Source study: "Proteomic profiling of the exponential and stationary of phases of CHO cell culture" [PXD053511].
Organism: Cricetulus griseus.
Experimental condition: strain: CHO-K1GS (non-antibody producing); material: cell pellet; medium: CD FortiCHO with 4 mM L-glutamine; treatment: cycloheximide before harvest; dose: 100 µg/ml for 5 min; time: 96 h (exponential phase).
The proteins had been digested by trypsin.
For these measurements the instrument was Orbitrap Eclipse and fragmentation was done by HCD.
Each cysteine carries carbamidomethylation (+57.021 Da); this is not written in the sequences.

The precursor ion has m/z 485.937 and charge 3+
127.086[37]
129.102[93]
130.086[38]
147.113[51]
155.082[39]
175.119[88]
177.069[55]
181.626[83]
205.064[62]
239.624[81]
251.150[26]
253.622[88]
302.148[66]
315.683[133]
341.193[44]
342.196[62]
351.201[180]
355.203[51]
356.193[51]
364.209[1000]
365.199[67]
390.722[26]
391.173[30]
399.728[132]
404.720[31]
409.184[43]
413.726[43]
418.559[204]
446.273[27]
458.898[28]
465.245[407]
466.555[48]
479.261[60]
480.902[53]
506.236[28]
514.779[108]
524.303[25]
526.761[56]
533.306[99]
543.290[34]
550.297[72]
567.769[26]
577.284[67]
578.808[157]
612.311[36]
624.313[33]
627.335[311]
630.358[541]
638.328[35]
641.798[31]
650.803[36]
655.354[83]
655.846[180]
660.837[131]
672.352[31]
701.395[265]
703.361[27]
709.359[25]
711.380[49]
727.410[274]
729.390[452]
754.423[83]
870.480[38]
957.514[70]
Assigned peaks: [(175.119, "y_1+ +R"), (446.273, "y_4+ +SIA"), (533.306, "y_5+ +S"), (630.358, "y_6+ +P"), (315.683, "y_6++"), (727.410, "y_7+ +P"), (364.209, "y_7++"), (543.290, "b_4+"), (729.390, "b_6+ +SV"), (365.199, "b_6++"), (413.726, "b_7++ +P"), (355.203, "y_7-H2O++"), (655.354, "y_12-H2O++"), (655.846, "y_12-NH3++"), (612.311, "b_5-H2O+"), (711.380, "b_6-H2O+"), (356.193, "b_6-H2O++"), (404.720, "b_7-H2O++"), (701.395, "a_6+")]
Matches:
1. KREESVPPSSIAR: 99%
Chemical formula: C61H106N20O21; Theoretical neutral mass: 1454.7841 Da; Share of listed intensity explained: 51%; Neutral mass: 1454.789 Da; Residues whose order the peaks leave open: K1-E4, S5-V6, S10-A12